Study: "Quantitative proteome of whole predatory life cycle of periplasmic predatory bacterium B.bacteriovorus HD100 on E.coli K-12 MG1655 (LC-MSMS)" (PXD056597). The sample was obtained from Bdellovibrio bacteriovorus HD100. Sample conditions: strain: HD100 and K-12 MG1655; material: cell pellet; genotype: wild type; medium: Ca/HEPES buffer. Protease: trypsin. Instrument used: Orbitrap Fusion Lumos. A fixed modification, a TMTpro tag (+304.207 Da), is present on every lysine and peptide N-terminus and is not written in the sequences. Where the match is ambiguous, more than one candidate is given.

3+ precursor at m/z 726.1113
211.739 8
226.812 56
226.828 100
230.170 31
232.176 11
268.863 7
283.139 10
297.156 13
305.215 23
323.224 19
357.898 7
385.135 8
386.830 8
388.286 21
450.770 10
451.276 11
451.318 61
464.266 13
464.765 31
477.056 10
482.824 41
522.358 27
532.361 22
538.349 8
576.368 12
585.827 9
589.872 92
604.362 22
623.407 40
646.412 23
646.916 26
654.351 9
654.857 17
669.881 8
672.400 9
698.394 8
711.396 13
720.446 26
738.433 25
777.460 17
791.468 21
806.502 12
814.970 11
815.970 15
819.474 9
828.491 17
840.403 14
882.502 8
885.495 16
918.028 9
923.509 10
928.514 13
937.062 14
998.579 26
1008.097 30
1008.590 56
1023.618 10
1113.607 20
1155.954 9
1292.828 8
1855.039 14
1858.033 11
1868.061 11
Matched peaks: tag ion (305.215); y1 (451.318); b3^2+ (482.824); y2 (522.358); b4^2+ (532.361); b5^2+ (589.872); y3 (623.407); b6^2+ (646.412); b6^2+ M+1 (646.916); y4 (738.433); b8^2+ (777.460); b9-17^2+ (819.474); y5 (885.495); y6 (998.579); y7 (1113.607)
Plausible peptides: {"QKVVDLFDTAK": "firm"}
Mods: only the fixed ones | Error: +1.6 ppm | Intensity explained: 37% | Protein: Putative glycosyltransferase (capM1, Q6MPX6) | Location: 387-397 | Residues whose order the peaks leave open: Q1-V3